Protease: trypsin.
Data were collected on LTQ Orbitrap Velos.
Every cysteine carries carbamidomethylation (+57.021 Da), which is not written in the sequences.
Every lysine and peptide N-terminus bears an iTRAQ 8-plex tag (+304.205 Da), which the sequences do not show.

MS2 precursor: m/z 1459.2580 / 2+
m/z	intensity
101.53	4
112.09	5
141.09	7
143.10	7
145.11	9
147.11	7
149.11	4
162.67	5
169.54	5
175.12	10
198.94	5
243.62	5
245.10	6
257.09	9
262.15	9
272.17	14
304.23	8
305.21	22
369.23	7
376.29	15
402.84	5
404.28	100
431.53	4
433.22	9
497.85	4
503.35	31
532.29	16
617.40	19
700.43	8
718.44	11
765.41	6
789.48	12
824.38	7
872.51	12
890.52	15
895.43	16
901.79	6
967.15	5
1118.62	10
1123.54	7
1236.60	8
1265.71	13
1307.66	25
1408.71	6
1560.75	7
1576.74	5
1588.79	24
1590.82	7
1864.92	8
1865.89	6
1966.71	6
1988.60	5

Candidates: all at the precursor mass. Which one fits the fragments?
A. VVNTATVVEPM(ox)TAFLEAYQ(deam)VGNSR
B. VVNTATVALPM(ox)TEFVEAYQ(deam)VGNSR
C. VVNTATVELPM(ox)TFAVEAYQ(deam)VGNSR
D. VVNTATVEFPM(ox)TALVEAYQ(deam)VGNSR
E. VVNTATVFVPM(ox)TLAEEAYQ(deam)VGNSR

(D)
Matched b and y ion counts: 12 for A, 13 for B, 14 for C, 18 for D and 12 for E.

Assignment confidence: 85%
Also possible: VVNTATVEFP(ox)MTALVEAYQ(deam)VGNSR - 10%
Explained peaks for the first candidate: imm R-NH3 112.09 | y1 175.12 | internal PM(ox) 245.10 | y2 262.15 | a1 376.29 | b1 404.28 | y4 433.22 | b2 503.35 | y5 532.29 | b3 617.40 | b4-H2O 700.43 | b4 718.44 | b5 789.48 | y7 824.38 | b6-H2O 872.51 | b6 890.52 | y8 895.43 | b8 1118.62 | y10 1123.54 | y11 1236.60 | b9 1265.71 | y12 1307.66 | y13 1408.71 | y15-CH4SO 1588.79 | y17-CH4SO 1864.92